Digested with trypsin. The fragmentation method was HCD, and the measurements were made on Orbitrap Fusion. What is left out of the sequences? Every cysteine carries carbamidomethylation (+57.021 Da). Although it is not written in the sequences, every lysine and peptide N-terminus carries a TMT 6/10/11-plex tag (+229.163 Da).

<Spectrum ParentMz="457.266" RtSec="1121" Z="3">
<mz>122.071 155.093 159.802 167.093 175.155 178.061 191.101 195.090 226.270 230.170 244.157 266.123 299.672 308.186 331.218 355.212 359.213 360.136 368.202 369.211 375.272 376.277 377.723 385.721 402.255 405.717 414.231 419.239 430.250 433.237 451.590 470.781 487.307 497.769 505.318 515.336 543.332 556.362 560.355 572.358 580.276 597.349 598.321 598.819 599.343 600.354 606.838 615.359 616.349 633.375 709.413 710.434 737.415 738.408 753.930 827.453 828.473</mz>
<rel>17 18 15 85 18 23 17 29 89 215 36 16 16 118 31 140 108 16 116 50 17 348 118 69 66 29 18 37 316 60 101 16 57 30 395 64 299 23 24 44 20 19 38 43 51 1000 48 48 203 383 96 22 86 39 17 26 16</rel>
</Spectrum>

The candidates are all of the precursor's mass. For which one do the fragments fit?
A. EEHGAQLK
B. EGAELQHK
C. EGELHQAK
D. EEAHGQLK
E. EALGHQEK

Result: E, EALGHQEK.

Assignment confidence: very strong, 99%
Fragment ions:
167.093  internal-GH-CO
195.090  internal-GH
230.170  whole tag
244.157  y2-H2O++
266.123  internal-HQ
308.186  y3-H2O++
331.218  a1
359.213  b1
369.211  b5++
376.277  y1
385.721  y4++
402.255  a2
405.717  y5-NH3++
414.231  y5++
430.250  b2
433.237  b6++
451.590  prec-NH3+++
487.307  y2-H2O
505.318  y2
515.336  a3
543.332  b3
572.358  a4
600.354  b4
615.359  y3-H2O
616.349  y3-NH3
633.375  y3
737.415  b5
827.453  y5